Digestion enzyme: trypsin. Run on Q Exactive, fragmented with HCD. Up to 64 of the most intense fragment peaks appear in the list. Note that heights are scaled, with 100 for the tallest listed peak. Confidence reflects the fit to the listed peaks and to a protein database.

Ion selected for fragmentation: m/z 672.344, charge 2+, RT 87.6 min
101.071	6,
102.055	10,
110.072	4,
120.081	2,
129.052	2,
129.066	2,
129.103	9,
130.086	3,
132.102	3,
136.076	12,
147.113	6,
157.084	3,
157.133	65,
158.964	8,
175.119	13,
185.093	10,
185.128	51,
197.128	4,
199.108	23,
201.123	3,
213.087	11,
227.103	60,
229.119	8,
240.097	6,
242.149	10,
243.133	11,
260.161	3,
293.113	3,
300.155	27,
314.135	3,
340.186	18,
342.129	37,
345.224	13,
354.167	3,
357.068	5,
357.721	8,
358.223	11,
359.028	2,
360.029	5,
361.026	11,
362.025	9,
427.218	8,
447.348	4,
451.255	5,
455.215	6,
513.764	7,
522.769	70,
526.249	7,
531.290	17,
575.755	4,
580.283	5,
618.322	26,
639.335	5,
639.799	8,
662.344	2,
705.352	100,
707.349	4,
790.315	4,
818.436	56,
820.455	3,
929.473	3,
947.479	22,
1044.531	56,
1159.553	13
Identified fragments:
- y1 +R, 175.119
- y3 +GL, 345.224
- y5 +GE, 531.290
- y6 +S, 618.322
- y7 +S, 705.352
- y8 +I, 818.436
- y9 +E, 947.479
- y10 +P, 1044.531
- y10++, 522.769
- y11 +D, 1159.553
- y11++, 580.283
- b2 +AL, 185.128
- b3 +D, 300.155
- b5 +PE, 526.249
- b6 +I, 639.335
- y9-H2O, 929.473
- y10-H2O++, 513.764
- a2, 157.133
- internal DP-CO, 185.093
- internal PE-CO, 199.108
- internal IS, 201.123
- internal DP, 213.087
- internal PE, 227.103
- internal LD, 229.119
- internal EI, 243.133
- internal PEI, 340.186
- internal DPE, 342.129
- internal PEIS, 427.218
- internal LDPE, 455.215
- E immonium, 102.055
Putative IDs:
1. ALDPEISSGEGLR | 99%
Modifications: none
Chemical formula: C56H94N16O22
Backbone bonds with an ion: 9 of 12
Observed mass: 1342.673 Da
Residues the ladder does not order: A1-L2, G9-E10, G11-L12